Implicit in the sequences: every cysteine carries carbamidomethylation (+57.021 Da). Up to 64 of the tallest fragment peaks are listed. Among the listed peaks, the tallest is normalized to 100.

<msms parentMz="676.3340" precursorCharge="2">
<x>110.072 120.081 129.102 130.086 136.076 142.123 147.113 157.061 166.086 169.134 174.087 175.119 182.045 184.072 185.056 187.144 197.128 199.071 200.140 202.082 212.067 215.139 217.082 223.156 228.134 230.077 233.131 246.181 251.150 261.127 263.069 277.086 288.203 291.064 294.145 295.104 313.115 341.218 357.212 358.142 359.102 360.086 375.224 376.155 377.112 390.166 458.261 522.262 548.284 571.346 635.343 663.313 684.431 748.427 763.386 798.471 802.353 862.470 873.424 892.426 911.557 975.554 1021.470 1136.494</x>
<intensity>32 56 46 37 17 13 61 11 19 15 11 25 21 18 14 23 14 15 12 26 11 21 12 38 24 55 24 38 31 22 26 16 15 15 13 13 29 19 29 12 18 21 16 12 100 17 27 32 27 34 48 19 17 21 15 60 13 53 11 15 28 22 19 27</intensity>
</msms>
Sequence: NDM[+15.9949]INILM[+15.9949]EVK (near certain)
PTMs: oxidation on M3 and oxidation on M8; Molecular formula: C56H98N14O20S2; Calculated mass: 1350.6523 Da; Matched intensity: 54%; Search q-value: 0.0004; Residues the ladder does not order: N1-D2
Annotated peaks:
129.10  y(1)-H2O
130.09  y(1)-NH3
147.11  y(1)
202.08  a(2)
212.07  b(2)-H2O
230.08  b(2)
246.18  y(2)
313.12  b(3)-CH4SO
341.22  int. INI
357.21  y(3)-H2O
359.10  b(3)-H2O
360.09  b(3)-NH3
375.22  y(3)
376.16  int. DM[+15.9949]I
377.11  b(3)
390.17  int. LM[+15.9949]E
458.26  y(4)-CH4SO
522.26  y(4)
571.35  y(5)-CH4SO
635.34  y(5)
684.43  y(6)-CH4SO
748.43  y(6)
798.47  y(7)-CH4SO
862.47  y(7)
911.56  y(8)-CH4SO
975.55  y(8)

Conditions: Species listed for the study: Spodoptera frugiperda and Trichoplusia ni. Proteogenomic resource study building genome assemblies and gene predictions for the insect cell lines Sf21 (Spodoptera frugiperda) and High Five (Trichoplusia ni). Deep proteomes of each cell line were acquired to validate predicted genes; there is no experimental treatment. Recorded for this sample: strain: Sf21; material: cells; extract: tryptic peptides, high pH reversed-phase prefractionated; method: MaxQuant Andromeda peak list, HCD FTMS. Protein cleavage by trypsin. Charge deconvolution was applied to those fragments whose charge was readable.